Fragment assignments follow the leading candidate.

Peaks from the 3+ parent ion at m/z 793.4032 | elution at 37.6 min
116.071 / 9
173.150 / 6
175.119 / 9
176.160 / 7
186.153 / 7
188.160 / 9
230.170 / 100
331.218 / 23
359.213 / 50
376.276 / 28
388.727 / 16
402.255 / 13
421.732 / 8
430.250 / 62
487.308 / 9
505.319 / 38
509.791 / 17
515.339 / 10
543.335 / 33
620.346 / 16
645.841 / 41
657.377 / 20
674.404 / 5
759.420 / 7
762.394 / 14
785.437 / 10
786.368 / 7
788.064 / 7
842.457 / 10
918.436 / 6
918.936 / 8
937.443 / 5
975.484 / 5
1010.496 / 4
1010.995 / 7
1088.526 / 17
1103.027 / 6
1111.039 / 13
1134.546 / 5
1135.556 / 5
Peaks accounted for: 230.170: whole tag | 331.218: a1 | 359.213: b1 | 376.276: y1 | 388.727: y4++ | 402.255: a2 | 430.250: b2 | 487.308: y2-H2O | 505.319: y2 | 509.791: y6++ | 515.339: a3 | 543.335: b3 | 620.346: y3 | 645.841: y8++ | 657.377: b4 | 759.420: y4-NH3 | 785.437: b5 | 842.457: b6 | 918.436: y13++ | 918.936: y13++ iso1 | 937.443: b14++ | 1010.496: y15++ | 1010.995: y15++ iso1 | 1088.526: b8
Proposed peptide: (tmt)-EAINQGMDE(me)ELERDEK(tmt) - 40% / (tmt)-EAINQGMDEE(me)LERDEK(tmt) - 40% / none of these - 20%
The site of the modification is ambiguous.
From protein: Pyruvate dehydrogenase E1 component subunit beta, mitochondrial (Pdhb, Q9D051) | Organism: Mus musculus

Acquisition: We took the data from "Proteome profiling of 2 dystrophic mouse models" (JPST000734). Material from Mus musculus was analysed. The sample: strain: C57BL/6 background; material: tibialis anterior muscle; health: mixed: healthy and Duchenne muscular dystrophy models; time: 80 weeks of age; multiplexed genotypes: wild type, mdx, mdx52 (3 mice each); fraction: IEF fraction 24. The protease used was trypsin. Which instrument and fragmentation? Q Exactive and HCD.